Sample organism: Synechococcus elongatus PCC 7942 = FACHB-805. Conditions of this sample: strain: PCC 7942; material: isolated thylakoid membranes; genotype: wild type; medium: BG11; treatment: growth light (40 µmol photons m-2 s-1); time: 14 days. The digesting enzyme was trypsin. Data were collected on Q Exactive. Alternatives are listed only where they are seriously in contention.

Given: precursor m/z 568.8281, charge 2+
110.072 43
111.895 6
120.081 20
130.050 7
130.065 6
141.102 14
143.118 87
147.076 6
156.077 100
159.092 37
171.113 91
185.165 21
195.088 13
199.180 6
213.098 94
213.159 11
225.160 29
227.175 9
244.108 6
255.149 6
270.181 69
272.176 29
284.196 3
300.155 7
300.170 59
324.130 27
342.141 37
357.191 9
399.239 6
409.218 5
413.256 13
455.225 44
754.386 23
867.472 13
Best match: GLVLWLLEGH
Probability correct: 0.99
Mods: none
Elemental formula: C55H85N13O13
Calculated mass: 1135.6390 Da
Backbone bonds with an ion: 7 of 9
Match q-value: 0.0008
Cleavage: one end was not made by the enzyme
Order taken from the database: G1-L2, W5-L6
Marked peaks:
m/z 156.077: y1
m/z 213.098: y2
m/z 342.141: y3
m/z 455.225: y4
m/z 754.386: y6
m/z 867.472: y7
m/z 171.113: b2
m/z 270.181: b3
m/z 195.088: y2-H2O
m/z 324.130: y3-H2O
m/z 143.118: a2
m/z 185.165: int. LV-CO
m/z 199.180: int. LL-CO
m/z 213.159: int. LV
m/z 227.175: int. LL
m/z 272.176: int. LW-CO
m/z 300.155: int. LEG
m/z 300.170: int. LW
m/z 399.239: int. VLW
m/z 413.256: int. LWL
m/z 110.072: Imm-H
m/z 159.092: Imm-W